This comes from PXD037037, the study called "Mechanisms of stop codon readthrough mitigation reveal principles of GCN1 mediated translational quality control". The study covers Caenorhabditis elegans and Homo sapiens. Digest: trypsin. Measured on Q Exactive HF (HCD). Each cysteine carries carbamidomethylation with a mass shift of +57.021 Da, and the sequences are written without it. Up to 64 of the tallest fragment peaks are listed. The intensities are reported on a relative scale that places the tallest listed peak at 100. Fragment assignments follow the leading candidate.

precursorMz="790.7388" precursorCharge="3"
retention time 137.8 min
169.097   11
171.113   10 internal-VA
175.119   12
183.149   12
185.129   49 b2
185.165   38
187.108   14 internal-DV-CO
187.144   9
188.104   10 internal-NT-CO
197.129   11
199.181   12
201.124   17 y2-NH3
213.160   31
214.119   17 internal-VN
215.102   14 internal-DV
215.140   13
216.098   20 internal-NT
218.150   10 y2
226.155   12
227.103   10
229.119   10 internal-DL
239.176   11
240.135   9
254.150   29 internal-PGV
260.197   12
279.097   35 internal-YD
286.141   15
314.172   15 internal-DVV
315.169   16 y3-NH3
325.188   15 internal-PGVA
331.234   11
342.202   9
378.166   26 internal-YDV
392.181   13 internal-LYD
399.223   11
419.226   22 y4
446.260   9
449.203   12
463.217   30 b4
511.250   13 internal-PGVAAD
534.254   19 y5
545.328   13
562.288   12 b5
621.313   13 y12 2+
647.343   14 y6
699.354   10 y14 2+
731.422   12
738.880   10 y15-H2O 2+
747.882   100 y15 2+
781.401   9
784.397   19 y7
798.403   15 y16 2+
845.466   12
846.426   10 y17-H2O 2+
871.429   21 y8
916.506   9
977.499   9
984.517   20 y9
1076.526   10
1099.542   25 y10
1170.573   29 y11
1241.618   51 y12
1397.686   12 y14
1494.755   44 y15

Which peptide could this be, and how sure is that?
ALYDVVNTPGVAADLSHIDSNAK (confidence 99%)

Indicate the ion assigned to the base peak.
m/z 747.882 corresponds to y15 2+, i.e. the last 15 residues (PGVAADLSHIDSNAK), charge 2+.

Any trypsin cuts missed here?
There are none.

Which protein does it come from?
Malate dehydrogenase, mitochondrial (mdh-2, O02640, Caenorhabditis elegans), residues 58 to 80.